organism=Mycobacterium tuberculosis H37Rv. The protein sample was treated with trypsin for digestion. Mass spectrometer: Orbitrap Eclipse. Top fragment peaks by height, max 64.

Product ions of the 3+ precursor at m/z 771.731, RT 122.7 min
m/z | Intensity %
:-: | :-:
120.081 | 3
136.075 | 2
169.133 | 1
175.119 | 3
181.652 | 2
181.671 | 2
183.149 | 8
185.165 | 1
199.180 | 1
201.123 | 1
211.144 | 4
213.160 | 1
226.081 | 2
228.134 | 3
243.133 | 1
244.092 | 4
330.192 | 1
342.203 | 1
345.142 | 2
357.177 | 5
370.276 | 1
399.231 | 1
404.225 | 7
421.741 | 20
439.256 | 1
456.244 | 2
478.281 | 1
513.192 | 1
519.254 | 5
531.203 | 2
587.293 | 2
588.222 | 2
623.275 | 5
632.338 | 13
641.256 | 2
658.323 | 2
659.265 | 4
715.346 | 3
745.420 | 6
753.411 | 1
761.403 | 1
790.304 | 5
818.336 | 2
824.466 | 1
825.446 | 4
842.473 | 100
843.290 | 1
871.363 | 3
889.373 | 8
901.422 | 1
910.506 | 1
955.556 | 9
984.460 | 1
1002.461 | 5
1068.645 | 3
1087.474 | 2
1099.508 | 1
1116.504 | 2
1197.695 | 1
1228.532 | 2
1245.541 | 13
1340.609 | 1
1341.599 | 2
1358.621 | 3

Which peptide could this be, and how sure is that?
ASGEDAGAMVLNELIPLLDTQR, very strong

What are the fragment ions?
842.473 [y(7)], 421.741 [y(7)²⁺], 632.338 [y(5)], 1245.541 [b(13)], 955.556 [y(8)], 889.373 [b(10)], 183.149 [internal-IP-CO], 404.225 [y(3)], 745.420 [y(6)], 1002.461 [b(11)], 790.304 [b(9)], 357.177 [internal-LNE], 519.254 [y(4)], 244.092 [internal-NE], 211.144 [internal-IP], 659.265 [b(8)], 825.446 [y(7)-NH3], 175.119 [y(1)], 1358.621 [b(14)], 228.134 [internal-LN], 871.363 [b(10)-H2O], 1068.645 [y(9)], 1116.504 [b(12)], 226.081 [internal-NE-H2O], 531.203 [b(6)], 641.256 [b(8)-H2O], 1341.599 [b(14)-NH3], 1228.532 [b(13)-NH3], 588.222 [b(7)], 456.244 [internal-VLNE], 345.142 [b(4)], 824.466 [y(7)-H2O], 1197.695 [y(10)], 213.160 [internal-VL], 243.133 [internal-EL], 513.192 [b(6)-H2O], 439.256 [internal-PLLD], 185.165 [internal-VL-CO], 478.281 [y(8)²⁺], 984.460 [b(11)-H2O], 1340.609 [b(14)-H2O], 342.203 [internal-LLD]

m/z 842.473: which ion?
The peak at m/z 842.473 is the ion y(7), which here means the last 7 residues (PLLDTQR), charge 1+.

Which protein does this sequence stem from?
Acyl-CoA:diacylglycerol acyltransferase (Rv0774c, I6Y8R4), residues 152 to 173.

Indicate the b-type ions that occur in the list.
b4, b6, b7, b8, b9, b10, b11, b12, b13 and b14.

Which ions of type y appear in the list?
y1, y3, y4, y5, y6, y7, y8, y9 and y10.